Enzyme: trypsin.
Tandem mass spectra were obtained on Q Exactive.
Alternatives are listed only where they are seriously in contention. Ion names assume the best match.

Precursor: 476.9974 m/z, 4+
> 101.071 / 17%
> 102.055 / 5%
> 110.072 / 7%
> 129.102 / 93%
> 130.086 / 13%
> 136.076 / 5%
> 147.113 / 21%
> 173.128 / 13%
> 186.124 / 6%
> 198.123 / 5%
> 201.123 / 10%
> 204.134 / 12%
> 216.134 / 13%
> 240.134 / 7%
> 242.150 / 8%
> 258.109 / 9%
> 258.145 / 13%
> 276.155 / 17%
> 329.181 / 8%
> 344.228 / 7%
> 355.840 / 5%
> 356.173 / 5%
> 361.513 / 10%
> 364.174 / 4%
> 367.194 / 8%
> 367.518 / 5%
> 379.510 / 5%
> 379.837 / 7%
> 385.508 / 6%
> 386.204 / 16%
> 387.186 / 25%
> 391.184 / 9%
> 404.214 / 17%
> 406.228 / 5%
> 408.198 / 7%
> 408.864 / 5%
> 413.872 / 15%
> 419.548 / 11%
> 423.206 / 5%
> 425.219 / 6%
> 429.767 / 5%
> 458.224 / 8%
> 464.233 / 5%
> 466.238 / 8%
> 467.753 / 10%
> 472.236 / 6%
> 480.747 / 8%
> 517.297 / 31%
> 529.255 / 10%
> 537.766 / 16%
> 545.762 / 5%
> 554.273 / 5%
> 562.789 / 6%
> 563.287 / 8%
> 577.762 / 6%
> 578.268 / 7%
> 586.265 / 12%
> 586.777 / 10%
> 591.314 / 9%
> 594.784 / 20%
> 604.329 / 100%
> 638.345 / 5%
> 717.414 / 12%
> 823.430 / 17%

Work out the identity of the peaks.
[(147.113, "y(1)"), (276.155, "y(2)"), (404.214, "y(3)"), (517.297, "y(4)"), (604.329, "y(5)"), (717.414, "y(6)"), (216.134, "b(2)"), (344.228, "b(3)"), (480.747, "b(8)²⁺"), (537.766, "b(9)²⁺"), (594.784, "b(10)²⁺"), (129.102, "y(1)-H2O"), (130.086, "y(1)-NH3"), (258.145, "y(2)-H2O"), (386.204, "y(3)-H2O"), (387.186, "y(3)-NH3"), (586.777, "y(10)-NH3²⁺"), (198.123, "b(2)-H2O"), (472.236, "b(8)-NH3²⁺"), (529.255, "b(9)-NH3²⁺"), (173.128, "int LS-CO"), (201.123, "int LS"), (242.150, "int LQ"), (258.109, "int QE"), (329.181, "int SLQ"), (458.224, "int SLQE"), (101.071, "immonium Q"), (102.055, "immonium E")]

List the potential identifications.
KSKPM(+15.99)KEDNNLSLQEK (confidence 99%)

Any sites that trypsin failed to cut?
2; cleavage was missed after K1 and K6.

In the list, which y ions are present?
y1, y2, y3, y4, y5 and y6.